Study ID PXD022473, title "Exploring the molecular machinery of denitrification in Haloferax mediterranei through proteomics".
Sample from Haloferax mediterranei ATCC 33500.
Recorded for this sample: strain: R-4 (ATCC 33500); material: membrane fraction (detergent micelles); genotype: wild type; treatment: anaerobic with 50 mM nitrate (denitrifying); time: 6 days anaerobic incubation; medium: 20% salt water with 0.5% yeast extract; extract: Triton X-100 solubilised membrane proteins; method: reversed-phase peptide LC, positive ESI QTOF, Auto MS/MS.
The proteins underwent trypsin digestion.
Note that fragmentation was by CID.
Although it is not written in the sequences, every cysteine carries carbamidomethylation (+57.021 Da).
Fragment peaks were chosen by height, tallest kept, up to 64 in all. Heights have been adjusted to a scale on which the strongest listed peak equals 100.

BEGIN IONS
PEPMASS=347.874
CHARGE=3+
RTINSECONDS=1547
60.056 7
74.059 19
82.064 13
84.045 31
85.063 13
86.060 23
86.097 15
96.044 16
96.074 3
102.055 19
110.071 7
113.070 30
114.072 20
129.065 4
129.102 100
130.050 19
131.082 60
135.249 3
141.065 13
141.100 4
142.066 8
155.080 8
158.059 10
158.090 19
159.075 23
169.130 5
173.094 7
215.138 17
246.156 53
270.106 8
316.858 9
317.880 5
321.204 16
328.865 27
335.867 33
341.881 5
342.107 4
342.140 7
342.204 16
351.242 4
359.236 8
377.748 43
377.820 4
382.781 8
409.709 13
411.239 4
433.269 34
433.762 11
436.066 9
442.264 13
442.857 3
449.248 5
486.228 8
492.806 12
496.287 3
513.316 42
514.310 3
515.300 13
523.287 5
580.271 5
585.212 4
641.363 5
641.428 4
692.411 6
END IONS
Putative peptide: GTEIKGPIAR
Estimated probability: 0.99
Mods: none | Molecular formula: C45H80N14O14 | Theoretical neutral mass: 1040.5978 Da | Share of listed intensity explained: 46% | Source protein: Large ribosomal subunit protein uL14 (rpl14P, I3R7P9) | Position in protein: 106-115 | Residues whose order the peaks leave open: G6-P7, A9-R10
Matched peaks:
74.059: T immonium
86.097: L/I immonium
102.055: E immonium
131.082: a2
141.065: b2-H2O
158.090: y1-NH3
159.075: b2
246.156: y2
270.106: b3-H2O
321.204: y6²⁺
328.865: y9³⁺
342.204: precursor-NH3³⁺
359.236: y3
377.748: y7²⁺
433.269: y8-H2O²⁺
433.762: y8-NH3²⁺
442.264: y8²⁺
496.287: y5-NH3
513.316: y5